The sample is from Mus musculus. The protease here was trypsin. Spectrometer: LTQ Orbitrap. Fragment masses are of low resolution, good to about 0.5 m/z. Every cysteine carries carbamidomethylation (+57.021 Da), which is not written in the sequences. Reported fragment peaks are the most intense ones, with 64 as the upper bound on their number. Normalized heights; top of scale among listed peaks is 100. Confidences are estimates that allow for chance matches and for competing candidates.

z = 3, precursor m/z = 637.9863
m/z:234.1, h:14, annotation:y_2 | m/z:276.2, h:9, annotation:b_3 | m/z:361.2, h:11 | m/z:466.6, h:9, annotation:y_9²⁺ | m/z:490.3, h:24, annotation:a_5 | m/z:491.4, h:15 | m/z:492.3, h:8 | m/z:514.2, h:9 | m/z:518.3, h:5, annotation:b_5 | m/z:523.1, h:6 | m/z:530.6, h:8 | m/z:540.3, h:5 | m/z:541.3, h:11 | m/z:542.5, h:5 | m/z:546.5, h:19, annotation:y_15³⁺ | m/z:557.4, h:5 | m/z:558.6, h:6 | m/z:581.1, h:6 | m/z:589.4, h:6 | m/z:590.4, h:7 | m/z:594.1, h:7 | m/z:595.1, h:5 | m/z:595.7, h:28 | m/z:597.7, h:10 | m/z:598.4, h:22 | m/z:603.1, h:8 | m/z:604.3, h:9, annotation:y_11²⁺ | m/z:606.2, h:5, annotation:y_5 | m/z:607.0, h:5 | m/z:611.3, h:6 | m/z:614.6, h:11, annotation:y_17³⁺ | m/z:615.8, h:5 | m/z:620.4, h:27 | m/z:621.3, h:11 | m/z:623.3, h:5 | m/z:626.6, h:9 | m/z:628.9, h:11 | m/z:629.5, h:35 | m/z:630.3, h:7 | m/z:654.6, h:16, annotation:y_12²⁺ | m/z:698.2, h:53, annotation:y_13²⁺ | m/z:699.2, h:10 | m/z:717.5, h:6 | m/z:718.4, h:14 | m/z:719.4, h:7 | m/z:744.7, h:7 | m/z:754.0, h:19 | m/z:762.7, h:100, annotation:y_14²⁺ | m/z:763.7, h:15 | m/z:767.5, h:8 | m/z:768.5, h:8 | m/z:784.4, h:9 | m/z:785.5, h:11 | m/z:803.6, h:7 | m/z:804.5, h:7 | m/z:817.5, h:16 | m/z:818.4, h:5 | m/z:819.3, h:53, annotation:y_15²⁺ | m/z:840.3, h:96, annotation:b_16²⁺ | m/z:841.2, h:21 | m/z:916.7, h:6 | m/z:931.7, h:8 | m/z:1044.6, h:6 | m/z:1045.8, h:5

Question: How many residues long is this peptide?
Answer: Number of residues: 18.

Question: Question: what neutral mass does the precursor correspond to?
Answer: 1910.937 Da = 3 × (m/z − 1.00728).

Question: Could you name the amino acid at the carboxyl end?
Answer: It is lysine (K).

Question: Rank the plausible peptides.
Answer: {"AGFIESTFKPGGNKEDSK": "99%"}

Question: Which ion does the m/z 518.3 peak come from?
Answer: The m/z 518.3 peak is b_5, meaning the first 5 residues (AGFIE), charge 1+.